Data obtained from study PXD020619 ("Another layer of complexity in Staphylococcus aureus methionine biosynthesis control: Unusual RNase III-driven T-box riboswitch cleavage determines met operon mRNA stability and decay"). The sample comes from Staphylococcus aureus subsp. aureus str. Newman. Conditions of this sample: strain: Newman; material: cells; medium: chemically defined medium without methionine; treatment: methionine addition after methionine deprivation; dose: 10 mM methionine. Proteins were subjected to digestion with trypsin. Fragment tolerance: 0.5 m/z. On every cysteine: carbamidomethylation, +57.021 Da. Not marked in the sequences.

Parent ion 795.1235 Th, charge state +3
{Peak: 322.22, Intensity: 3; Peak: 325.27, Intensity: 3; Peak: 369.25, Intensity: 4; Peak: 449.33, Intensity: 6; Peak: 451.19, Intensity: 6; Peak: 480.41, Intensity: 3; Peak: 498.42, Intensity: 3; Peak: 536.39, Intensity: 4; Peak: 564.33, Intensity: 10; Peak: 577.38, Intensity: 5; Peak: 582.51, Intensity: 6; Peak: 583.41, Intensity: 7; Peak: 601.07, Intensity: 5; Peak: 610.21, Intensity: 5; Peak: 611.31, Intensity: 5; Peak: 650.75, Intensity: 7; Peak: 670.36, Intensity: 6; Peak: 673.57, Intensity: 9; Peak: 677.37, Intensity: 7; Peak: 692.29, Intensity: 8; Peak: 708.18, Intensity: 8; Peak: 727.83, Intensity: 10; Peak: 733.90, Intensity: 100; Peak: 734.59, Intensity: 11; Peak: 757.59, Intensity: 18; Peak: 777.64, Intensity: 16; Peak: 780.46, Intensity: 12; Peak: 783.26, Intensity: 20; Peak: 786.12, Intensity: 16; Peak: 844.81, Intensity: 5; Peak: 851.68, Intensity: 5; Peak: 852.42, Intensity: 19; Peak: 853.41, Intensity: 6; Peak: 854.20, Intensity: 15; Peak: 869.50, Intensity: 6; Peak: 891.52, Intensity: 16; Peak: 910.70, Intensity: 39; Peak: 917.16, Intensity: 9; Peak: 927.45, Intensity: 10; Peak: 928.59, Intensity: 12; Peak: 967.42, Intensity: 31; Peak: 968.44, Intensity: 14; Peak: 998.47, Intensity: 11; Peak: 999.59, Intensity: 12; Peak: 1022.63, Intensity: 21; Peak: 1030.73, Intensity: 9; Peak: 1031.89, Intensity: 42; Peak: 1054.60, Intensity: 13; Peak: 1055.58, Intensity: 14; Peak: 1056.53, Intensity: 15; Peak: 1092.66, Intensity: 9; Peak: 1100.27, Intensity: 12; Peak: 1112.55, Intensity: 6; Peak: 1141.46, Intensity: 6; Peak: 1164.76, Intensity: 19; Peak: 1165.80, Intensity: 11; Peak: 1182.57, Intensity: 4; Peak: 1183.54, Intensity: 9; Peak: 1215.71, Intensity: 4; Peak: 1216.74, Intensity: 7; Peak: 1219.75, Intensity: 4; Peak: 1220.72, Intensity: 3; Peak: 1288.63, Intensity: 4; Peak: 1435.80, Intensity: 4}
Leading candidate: IAHEILEYNK(+8.01)GTDNLILLGIK(+8.01)
Conf.: confident
PTMs: a heavy SILAC label on K10 and a heavy SILAC label on K21; Molecular formula: C96[13C]12H179N23[15N]4O32; Error: -0.3 ppm; Protein: Bifunctional protein PyrR (pyrR, A6QG99); Position in protein: 19-39; Species: Staphylococcus aureus; Neutral mass: 2382.349 Da; Order not shown by the fragments: E7-Y8, N9-K10, G11-D13, G19-K21
Annotation:
- 325.27: y3 +GIK(+8.01)
- 777.64: y7
- 891.52: y8 +N
- 1164.76: y11 +GTD
- 708.18: y13++ +NK(+8.01)
- 854.20: y15++ +EY
- 910.70: y16++ +L
- 967.42: y17++ +I
- 1031.89: y18++ +E
- 1100.27: y19++ +H
- 733.90: y19+++
- 757.59: y20+++ +A
- 322.22: b3 +IAH
- 451.19: b4 +E
- 564.33: b5 +I
- 677.37: b6 +L
- 1219.75: b10
- 917.16: b16++
- 780.46: y14-H2O++
- 1022.63: y18-H2O++
- 1055.58: a9
- 1165.80: y11 isotope
- 1220.72: b10 isotope